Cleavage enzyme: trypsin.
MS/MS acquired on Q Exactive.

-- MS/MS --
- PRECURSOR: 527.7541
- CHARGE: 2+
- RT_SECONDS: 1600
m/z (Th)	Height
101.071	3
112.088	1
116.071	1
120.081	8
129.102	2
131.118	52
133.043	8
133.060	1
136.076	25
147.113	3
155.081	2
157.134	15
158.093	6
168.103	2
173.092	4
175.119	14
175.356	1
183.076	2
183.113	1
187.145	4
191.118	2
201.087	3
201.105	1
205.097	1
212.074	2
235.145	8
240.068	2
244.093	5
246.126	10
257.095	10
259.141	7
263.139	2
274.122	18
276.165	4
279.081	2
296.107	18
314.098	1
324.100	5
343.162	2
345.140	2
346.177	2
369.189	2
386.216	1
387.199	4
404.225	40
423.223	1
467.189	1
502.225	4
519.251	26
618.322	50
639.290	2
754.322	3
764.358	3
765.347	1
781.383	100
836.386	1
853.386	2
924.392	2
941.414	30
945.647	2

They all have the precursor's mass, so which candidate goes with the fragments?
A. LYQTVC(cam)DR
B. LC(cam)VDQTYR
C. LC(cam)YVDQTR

C: LC(cam)YVDQTR.

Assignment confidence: 0.99
Ions assigned:
- 101.071: imm(Q)
- 112.088: imm(R-NH3)
- 133.043: imm(C(cam))
- 136.076: imm(Y)
- 158.093: y1-NH3+
- 175.119: y1+
- 235.145: int(YV-CO)
- 244.093: int(DQ)
- 246.126: a2+
- 259.141: y2-NH3+
- 263.139: int(YV)
- 274.122: b2+
- 276.165: y2+
- 296.107: int(C(cam)Y-CO)
- 324.100: int(C(cam)Y)
- 343.162: int(VDQ)
- 345.140: int(DQT)
- 386.216: y3-H2O+
- 387.199: y3-NH3+
- 404.225: y3+
- 502.225: y4-NH3+
- 519.251: y4+
- 618.322: y5+
- 764.358: y6-NH3+
- 781.383: y6+
- 924.392: y7-NH3+
- 941.414: y7+